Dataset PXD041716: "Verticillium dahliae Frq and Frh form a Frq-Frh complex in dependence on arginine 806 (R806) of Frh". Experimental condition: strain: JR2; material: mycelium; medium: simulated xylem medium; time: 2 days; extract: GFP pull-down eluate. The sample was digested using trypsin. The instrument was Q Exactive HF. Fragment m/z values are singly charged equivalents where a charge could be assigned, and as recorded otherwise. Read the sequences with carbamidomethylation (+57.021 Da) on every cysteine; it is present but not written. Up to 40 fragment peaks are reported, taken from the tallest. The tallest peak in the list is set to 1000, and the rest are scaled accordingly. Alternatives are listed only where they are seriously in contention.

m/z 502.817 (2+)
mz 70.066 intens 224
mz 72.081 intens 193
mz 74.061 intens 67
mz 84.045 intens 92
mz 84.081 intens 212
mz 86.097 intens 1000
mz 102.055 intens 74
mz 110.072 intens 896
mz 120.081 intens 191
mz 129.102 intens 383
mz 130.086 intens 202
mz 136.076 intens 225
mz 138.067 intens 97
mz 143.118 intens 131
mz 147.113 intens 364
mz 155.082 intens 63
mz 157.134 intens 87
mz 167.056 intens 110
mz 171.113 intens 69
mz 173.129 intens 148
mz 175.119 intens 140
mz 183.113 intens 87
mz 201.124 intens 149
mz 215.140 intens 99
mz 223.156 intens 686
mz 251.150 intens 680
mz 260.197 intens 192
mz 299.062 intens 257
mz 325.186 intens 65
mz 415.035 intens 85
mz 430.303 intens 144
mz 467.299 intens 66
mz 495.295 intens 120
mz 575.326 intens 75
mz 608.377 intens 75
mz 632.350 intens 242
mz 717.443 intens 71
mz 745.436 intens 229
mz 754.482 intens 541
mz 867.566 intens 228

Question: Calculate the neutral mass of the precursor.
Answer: The m/z less the proton mass (1.00728), all multiplied by 2, is 1003.619 Da.

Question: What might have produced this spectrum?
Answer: HLGGPIGLLK
Probability correct: 0.99

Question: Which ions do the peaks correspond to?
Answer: 147.113 [y1], 260.197 [y2], 430.303 [y4], 754.482 [y8], 867.566 [y9], 251.150 [b2], 575.326 [b6], 632.350 [b7], 745.436 [b8], 129.102 [y1-H2O], 130.086 [y1-NH3], 223.156 [a2], 717.443 [a8], 143.118 [internal LG-CO], 155.082 [internal GP], 171.113 [internal LG], 325.186 [internal LGGP], 70.066 [imm. P], 84.081 [imm. K-NH3], 86.097 [imm. L/I], 110.072 [imm. H]

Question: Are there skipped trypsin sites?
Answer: No missed sites.

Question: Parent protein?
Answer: Cytochrome b5 heme-binding domain-containing protein (BJF96_g2658, A0AA44WNV3), residues 488 to 497; the same sequence is also encoded elsewhere (other genes: 1).

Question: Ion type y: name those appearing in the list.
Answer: y1, y2, y4, y8 and y9.